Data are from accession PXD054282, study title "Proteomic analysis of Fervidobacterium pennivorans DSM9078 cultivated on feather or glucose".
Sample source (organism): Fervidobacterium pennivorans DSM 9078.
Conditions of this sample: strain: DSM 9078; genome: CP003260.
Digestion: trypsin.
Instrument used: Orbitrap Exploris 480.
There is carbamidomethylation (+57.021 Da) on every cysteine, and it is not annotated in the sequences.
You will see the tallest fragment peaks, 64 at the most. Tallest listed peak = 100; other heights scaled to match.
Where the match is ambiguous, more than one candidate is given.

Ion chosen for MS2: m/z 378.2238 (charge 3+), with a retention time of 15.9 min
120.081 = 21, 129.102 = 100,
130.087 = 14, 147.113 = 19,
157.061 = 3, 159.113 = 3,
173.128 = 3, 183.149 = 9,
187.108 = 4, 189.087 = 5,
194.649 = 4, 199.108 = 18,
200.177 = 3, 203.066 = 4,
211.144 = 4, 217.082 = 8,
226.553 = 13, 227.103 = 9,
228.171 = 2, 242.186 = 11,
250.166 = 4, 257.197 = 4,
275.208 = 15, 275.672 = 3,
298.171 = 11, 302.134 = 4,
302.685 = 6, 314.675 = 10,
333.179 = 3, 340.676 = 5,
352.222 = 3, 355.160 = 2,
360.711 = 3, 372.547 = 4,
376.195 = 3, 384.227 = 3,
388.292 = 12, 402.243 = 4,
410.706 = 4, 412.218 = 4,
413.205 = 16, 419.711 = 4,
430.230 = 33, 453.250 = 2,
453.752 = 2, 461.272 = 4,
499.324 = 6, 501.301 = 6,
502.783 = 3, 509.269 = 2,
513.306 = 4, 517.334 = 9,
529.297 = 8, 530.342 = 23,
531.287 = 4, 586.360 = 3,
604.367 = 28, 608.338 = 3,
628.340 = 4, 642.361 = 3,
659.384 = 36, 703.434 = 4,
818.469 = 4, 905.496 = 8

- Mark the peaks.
  y1-H2O (129.102); y1-NH3 (130.087); y1 (147.113); y3²⁺ (194.649); a2 (200.177); b2-NH3 (211.144); b2 (228.171); y4-H2O²⁺ (250.166); y2-H2O (257.197); y2 (275.208); internal-VSD (302.134); y5²⁺ (302.685); y6²⁺ (352.222); p-NH3³⁺ (372.547); y3 (388.292); b4-H2O (412.218); b4-NH3 (413.205); b4 (430.230); y8²⁺ (453.250); y8²⁺ isotope (453.752); y4-H2O (499.324); a5 (501.301); y9²⁺ (502.783); y4 (517.334); b5 (529.297); y5-H2O (586.360); y5 (604.367); y6 (703.434); y7 (818.469); y8 (905.496)

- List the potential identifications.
  KVSDVSELKK - 0.99

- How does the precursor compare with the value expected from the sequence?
  Error in ppm: -0.3 (calculated m/z 378.2239).

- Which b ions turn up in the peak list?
  b2, b4 and b5.

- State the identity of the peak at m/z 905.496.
  m/z 905.496 is labelled y8, which refers to the last 8 residues (SDVSELKK), charge 1+.